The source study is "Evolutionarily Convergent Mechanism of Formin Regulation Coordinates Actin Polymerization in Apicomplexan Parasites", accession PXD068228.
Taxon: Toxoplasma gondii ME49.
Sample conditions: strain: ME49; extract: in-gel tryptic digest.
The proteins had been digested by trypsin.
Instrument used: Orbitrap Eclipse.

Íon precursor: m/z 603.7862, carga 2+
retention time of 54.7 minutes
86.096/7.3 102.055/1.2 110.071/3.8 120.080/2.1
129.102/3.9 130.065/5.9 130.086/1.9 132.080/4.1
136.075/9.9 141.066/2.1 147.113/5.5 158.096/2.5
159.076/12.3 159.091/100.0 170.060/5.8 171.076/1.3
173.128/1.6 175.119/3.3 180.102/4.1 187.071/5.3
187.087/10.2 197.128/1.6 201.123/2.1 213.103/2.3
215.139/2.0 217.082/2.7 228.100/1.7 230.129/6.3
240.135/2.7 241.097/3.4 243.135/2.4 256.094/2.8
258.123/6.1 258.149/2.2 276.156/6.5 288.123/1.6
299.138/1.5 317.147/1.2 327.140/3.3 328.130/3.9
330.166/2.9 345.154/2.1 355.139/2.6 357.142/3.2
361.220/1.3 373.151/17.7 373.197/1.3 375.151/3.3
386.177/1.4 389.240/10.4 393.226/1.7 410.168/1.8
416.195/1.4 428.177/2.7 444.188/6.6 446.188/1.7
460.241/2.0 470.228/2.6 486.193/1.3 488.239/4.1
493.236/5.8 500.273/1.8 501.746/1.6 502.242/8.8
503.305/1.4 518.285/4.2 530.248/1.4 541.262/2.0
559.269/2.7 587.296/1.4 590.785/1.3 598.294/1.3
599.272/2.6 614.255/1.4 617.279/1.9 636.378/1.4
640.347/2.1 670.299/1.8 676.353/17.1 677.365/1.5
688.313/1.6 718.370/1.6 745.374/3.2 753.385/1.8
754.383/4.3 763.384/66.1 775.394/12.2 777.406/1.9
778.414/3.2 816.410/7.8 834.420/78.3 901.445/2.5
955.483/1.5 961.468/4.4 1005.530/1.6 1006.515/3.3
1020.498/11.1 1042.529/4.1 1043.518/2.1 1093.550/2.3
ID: DAWASASELEK
P(correct): 0.99
Calculated mass: 1205.5564 Da
Precursor error: +1.2 ppm
Matched intensity: 69%
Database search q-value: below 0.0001
Peak annotations: 86.096 [Imm-L/I], 102.055 [Imm-E], 129.102 [y1-H2O], 130.086 [y1-NH3], 147.113 [y1], 159.076 [a2], 159.091 [Imm-W], 187.071 [b2], 215.139 [EL-CO internal], 217.082 [SE internal], 230.129 [AW-CO internal], 243.135 [EL internal], 258.123 [AW internal], 276.156 [y2], 317.147 [ASAS internal], 330.166 [y6-NH3++], 345.154 [a3], 355.139 [b3-H2O], 373.151 [b3], 375.151 [SASE internal], 389.240 [y3], 416.195 [a4], 444.188 [b4], 500.273 [y4-H2O], 501.746 [y9-H2O++], 502.242 [y9-NH3++], 518.285 [y4], 676.353 [y6], 745.374 [y7-H2O], 763.384 [y7], 816.410 [y8-H2O], 834.420 [y8], 1020.498 [y9]